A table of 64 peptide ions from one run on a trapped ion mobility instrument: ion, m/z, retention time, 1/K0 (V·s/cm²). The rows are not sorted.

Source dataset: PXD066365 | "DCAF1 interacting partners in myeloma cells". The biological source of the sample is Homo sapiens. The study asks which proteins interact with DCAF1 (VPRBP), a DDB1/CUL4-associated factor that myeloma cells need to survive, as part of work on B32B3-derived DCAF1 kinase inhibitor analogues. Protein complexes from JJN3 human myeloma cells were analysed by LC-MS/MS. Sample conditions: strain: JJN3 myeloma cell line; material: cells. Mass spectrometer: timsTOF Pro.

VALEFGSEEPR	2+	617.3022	62.8	0.900
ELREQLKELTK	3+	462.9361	48.3	0.743
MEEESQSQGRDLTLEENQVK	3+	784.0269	52.3	0.915
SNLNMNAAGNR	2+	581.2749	34.7	0.847
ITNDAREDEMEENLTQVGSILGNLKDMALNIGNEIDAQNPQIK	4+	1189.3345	118.1	1.324
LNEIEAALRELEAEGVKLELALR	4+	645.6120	116.8	0.928
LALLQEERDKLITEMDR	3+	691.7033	86.5	0.931
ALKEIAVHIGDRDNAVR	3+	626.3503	50.1	0.871
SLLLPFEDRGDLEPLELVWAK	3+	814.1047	111.9	0.932
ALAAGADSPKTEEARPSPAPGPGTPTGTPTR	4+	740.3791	48.0	0.902
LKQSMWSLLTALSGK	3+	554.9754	100.9	0.829
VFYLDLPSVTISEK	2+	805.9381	100.7	1.065
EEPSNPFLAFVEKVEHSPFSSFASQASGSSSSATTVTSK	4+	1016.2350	111.8	1.020
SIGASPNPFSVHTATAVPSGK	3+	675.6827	66.6	0.854
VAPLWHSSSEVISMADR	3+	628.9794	80.7	0.855
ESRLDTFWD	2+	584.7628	79.8	0.859
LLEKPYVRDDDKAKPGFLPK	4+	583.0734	54.8	0.877
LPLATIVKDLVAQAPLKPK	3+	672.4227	104.5	0.976
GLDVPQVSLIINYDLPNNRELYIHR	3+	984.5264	101.2	1.123
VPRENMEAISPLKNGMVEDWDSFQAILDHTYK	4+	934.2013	106.9	1.121
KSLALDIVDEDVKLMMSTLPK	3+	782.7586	113.0	1.014
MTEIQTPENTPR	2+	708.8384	48.0	0.939
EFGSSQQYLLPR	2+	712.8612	72.3	0.974
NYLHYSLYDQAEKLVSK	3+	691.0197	83.5	0.946
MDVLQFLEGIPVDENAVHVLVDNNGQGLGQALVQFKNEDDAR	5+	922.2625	116.0	1.101
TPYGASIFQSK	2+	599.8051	62.2	0.879
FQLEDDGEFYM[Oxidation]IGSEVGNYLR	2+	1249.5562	108.5	1.257
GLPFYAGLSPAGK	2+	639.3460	84.4	0.936
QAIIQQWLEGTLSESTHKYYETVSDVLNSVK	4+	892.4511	115.7	1.060
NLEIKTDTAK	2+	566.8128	33.5	0.881
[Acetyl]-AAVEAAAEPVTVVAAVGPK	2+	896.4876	99.1	1.242
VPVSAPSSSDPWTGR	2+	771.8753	62.3	0.985
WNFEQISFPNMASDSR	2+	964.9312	100.6	1.135
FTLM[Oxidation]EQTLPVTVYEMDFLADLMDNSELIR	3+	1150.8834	119.0	1.252
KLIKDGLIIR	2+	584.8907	49.2	0.917
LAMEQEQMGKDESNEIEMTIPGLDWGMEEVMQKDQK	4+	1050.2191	104.9	1.193
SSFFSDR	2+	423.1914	45.6	0.750
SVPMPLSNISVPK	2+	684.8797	85.1	0.973
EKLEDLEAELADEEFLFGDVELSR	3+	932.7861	112.0	0.993
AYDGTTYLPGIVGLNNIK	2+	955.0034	97.2	1.133
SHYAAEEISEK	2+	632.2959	32.9	0.894
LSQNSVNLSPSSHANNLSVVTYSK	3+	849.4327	69.0	0.949
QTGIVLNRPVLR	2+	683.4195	57.3	0.985
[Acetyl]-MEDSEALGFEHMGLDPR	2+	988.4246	96.5	1.197
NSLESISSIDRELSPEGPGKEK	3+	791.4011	72.5	0.958
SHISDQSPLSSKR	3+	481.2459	17.1	0.775
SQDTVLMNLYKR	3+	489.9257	66.9	0.784
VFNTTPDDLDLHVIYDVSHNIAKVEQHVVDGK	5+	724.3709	107.9	0.931
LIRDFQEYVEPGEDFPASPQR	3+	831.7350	86.8	0.907
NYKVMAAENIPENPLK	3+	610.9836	71.8	0.836
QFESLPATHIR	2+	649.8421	53.4	0.970
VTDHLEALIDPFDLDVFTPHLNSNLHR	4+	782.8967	106.6	0.969
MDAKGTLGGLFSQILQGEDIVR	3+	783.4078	110.3	0.914
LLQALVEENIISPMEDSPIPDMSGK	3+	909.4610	108.4	1.006
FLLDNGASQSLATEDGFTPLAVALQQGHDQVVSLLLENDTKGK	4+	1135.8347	113.7	1.274
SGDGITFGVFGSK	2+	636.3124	83.9	0.912
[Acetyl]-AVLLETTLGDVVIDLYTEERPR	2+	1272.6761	119.1	1.402
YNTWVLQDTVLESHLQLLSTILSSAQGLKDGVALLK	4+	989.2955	118.6	1.185
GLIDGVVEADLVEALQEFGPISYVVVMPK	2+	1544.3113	119.1	1.467
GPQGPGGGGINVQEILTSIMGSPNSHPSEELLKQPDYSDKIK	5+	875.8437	105.8	1.031
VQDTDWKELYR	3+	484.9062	61.5	0.770
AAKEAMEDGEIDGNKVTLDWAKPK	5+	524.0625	67.7	0.831
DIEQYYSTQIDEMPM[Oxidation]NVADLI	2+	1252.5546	114.3	1.275
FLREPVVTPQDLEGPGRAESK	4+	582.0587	68.4	0.846